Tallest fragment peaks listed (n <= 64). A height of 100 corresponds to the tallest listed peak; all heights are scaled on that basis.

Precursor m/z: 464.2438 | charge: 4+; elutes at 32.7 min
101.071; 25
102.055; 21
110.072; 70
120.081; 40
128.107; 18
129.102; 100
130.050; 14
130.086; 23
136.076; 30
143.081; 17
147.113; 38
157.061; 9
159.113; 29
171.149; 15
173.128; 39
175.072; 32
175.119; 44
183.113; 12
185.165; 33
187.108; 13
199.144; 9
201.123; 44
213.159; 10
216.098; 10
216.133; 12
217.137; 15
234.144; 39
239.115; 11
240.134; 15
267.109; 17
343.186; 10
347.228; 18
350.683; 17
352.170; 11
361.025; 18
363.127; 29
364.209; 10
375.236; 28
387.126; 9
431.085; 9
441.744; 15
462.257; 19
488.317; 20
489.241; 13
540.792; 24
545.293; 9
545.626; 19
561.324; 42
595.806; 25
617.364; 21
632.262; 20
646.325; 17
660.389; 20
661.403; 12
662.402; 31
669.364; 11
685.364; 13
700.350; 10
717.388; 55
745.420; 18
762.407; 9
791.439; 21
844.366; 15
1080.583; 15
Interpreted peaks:
- y1 +R, 175.119
- y3 +SL, 375.236
- y4 +L, 488.317
- y5 +E, 617.364
- y6 +Q, 745.420
- y7^2 +H, 441.744
- y9 +PT, 1080.583
- y9^2, 540.792
- y11^2 +EK, 669.364
- y13^2 +SV, 762.407
- y6-H2O^2, 364.209
- a2, 175.072
- Q immonium, 101.071
- E immonium, 102.055
- H immonium, 110.072
Proposed sequence: DSQSVEKPTHQELSLR
Probability correct: 0.90
PTMs: none
Theoretical neutral mass: 1852.9279 Da
Explained intensity: 25%
Bonds covered: 9 of 15
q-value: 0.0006
Protein: Eukaryotic translation initiation factor 4G1, isoform B (eIF4G1, A8DZ29)
Protein's organism: Drosophila melanogaster
Order not fixed by the main ion series: D1-Q3, S4-V5, E6-K7, P8-T9, S14-L15

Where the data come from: The sample analysed here came from Drosophila melanogaster. Protein digestion was performed with trypsin. Fragment spectra were generated by HCD and measured on Q Exactive.